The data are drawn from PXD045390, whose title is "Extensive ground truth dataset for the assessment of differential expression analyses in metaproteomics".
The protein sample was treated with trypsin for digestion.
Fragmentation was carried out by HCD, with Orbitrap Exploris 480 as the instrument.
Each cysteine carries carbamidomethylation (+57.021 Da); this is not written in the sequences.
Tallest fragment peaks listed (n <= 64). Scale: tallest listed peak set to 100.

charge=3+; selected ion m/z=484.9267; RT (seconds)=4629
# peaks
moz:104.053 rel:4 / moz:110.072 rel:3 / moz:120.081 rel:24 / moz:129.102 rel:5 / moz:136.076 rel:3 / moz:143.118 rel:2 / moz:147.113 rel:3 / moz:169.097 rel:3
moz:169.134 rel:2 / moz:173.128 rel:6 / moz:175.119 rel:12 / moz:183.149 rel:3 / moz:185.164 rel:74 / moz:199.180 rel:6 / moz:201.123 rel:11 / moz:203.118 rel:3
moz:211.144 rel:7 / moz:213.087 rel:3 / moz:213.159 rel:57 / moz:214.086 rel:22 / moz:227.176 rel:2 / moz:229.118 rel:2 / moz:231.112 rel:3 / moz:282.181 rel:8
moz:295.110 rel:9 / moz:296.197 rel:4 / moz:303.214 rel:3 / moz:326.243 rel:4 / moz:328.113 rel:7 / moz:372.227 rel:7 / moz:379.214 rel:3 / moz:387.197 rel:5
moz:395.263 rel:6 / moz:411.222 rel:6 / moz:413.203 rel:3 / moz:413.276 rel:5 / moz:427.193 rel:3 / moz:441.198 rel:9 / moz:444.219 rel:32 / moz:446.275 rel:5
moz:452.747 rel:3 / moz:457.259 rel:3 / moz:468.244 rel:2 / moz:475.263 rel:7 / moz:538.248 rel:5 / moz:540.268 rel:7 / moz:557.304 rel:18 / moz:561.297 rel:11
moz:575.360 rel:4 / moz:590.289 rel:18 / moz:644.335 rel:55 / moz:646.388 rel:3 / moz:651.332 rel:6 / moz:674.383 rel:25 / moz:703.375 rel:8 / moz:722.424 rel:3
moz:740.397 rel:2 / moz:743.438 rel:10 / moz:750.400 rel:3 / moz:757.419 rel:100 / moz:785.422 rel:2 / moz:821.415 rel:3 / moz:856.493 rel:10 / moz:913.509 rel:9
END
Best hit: VPDDLPLIDGDRK (90%)
Mods: none
Theoretical neutral mass: 1451.7620 Da
Intensity explained: 10%
What each peak is: 129.10 is y1-H2O | 147.11 is y1 | 169.13 is a2 | 303.21 is y2 | 457.26 is y8++ | 475.26 is y4 | 540.27 is b5 | 590.29 is y5 | 703.38 is y6 | 750.40 is b7 | 913.51 is y8
Looks chimeric with: IVISLGPDR, charge 2, m/z 485.29; its peaks: 175.12 is y1 | 213.16 is b2 | 326.24 is b3 | 387.20 is y3 | 413.28 is b4 | 444.22 is y4 | 557.30 is y5 | 644.34 is y6 | 757.42 is y7 | 856.49 is y8